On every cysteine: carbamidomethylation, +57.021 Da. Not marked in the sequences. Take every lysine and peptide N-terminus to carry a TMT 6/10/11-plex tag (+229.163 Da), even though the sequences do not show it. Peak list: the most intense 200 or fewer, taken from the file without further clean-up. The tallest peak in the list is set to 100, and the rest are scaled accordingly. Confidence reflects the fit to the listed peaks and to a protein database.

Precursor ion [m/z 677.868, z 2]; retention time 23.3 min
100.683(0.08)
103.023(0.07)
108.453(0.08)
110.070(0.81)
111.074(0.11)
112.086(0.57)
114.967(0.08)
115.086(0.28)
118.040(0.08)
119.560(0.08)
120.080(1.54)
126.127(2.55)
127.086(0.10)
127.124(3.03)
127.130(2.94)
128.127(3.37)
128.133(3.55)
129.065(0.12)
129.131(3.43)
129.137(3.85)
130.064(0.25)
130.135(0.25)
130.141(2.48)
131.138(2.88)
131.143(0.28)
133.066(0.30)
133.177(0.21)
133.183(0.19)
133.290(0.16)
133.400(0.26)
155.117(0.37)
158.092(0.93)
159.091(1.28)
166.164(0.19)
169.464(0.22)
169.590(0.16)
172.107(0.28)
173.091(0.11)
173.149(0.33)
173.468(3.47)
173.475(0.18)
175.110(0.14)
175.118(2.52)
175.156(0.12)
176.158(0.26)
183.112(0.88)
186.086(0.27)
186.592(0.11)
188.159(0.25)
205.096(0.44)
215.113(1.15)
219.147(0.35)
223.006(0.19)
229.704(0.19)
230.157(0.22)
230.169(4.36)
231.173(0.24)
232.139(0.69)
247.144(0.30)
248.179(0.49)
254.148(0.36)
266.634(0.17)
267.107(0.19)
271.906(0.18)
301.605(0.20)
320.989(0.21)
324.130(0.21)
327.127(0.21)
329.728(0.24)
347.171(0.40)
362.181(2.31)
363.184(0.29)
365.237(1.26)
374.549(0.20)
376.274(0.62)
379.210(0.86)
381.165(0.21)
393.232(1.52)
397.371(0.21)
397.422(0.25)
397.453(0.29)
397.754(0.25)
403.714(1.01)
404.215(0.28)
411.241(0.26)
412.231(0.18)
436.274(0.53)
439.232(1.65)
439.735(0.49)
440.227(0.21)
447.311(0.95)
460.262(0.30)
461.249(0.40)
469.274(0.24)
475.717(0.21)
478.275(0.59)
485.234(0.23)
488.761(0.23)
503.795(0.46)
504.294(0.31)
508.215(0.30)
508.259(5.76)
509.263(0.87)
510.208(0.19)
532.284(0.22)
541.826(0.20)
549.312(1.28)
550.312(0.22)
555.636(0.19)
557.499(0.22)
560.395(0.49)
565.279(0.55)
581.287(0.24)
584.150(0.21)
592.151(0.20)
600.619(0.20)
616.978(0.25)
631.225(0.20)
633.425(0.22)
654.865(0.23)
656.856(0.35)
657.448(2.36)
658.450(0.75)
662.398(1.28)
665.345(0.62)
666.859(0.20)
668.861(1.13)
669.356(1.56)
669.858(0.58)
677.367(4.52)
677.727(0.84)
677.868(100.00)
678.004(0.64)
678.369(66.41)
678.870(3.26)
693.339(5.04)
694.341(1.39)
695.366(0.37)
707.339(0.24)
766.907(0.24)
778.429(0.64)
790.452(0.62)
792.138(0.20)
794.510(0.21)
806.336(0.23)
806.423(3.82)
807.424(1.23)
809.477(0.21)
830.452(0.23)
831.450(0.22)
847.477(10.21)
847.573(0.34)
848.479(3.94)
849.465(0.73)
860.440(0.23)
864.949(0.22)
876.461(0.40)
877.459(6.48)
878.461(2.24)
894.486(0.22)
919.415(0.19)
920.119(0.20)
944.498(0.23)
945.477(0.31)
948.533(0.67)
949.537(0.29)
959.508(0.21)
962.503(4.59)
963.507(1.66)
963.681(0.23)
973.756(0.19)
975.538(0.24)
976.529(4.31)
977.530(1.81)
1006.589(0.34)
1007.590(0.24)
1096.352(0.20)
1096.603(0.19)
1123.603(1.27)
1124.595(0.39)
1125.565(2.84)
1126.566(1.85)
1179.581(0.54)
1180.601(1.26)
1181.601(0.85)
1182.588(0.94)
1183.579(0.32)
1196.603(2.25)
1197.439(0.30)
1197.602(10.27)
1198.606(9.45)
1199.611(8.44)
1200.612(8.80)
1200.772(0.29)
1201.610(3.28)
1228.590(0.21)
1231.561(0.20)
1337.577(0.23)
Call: YDGQIAVFGR (confidence 99%)
Explained intensity: 75%; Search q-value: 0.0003; Species: Chaetomium thermophilum; Order not shown by the fragments: none
Peak annotations: imm(R-NH3) 112.086 | imm(F) 120.080 | tag reporter 126.127 | tag reporter 127.124 | tag reporter 127.130 | tag reporter 128.127 | tag reporter 128.133 | tag reporter 129.131 | tag reporter 129.137 | tag reporter 130.135 | tag reporter 130.141 | tag reporter 131.138 | tag reporter 131.143 | y1-NH3 158.092 | y1 175.118 | int. GQ 186.086 | int. FG 205.096 | y2-NH3 215.113 | int. VF-CO 219.147 | cleaved tag 230.169 | cleaved tag+i 231.173 | y2 232.139 | int. VF 247.144 | y3-NH3 362.181 | y3-NH3+i 363.184 | a1 365.237 | y3 379.210 | b1 393.232 | y4-H2O 460.262 | y4-NH3 461.249 | y4 478.275 | b2 508.259 | b2+i 509.263 | y5-NH3 532.284 | y5 549.312 | y5+i 550.312 | b3 565.279 | y6 662.398 | a4 665.345 | precursor-H2O^2 668.861 | precursor-NH3^2 669.356 | precursor-NH3^2+i 669.858 | precursor^2 677.868 | precursor^2+i 678.369 | precursor^2+2i 678.870 | b4 693.339 | b4+i 694.341 | a5 778.429 | y7 790.452 | b5 806.423 | b5+i 807.424 | y8-NH3 830.452 | y8-NH3+i 831.450 | y8 847.477 | y8+i 848.479 | a6 849.465 | b6-NH3 860.440 | b6 877.459 | b6+i 878.461 | y9-H2O 944.498 | y9-NH3 945.477 | a7 948.533 | a7+i 949.537 | b7-NH3 959.508 | y9 962.503 | y9+i 963.507 | b7 976.529 | b7+i 977.530 | b8 1123.603

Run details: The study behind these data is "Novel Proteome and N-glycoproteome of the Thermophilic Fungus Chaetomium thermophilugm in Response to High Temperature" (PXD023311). Origin (species): Thermochaetoides thermophila. Recorded for this sample: strain: CGMCC 3.17990; material: mycelium; medium: CCM medium; time: 3 days growth; temperature: 30, 50 and 55 °C mixed in one TMT set; fraction: 12. The protease used was trypsin. Mass spectrometer: Q Exactive Plus. Fragmentation method: HCD.